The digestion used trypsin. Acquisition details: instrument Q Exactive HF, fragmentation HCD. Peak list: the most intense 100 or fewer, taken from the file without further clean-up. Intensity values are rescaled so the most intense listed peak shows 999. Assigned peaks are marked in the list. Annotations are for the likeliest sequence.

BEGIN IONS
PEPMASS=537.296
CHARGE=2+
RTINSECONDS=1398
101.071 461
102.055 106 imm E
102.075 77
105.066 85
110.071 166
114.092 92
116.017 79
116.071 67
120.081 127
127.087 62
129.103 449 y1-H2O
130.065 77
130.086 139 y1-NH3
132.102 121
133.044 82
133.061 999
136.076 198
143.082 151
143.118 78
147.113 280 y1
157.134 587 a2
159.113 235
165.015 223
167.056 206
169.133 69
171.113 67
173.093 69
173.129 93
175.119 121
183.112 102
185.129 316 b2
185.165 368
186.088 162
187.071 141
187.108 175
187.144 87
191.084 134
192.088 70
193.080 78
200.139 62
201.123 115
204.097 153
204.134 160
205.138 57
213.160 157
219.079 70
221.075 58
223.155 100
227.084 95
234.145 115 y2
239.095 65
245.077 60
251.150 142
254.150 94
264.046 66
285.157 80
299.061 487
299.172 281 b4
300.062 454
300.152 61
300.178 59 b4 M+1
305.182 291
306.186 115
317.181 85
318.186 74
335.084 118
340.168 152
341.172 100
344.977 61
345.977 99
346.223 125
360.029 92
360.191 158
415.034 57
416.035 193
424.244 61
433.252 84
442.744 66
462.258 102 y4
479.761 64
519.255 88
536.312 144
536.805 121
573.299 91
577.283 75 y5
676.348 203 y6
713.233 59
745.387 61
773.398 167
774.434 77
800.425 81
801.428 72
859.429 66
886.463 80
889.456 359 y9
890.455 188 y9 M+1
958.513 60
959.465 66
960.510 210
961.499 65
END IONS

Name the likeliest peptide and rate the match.
LAGGVVDEVSK 0.99

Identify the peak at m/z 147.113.
The ion at m/z 147.113 is y1, corresponding to the last residue (K), charge 1+.

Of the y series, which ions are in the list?
y1, y2, y4, y5, y6 and y9.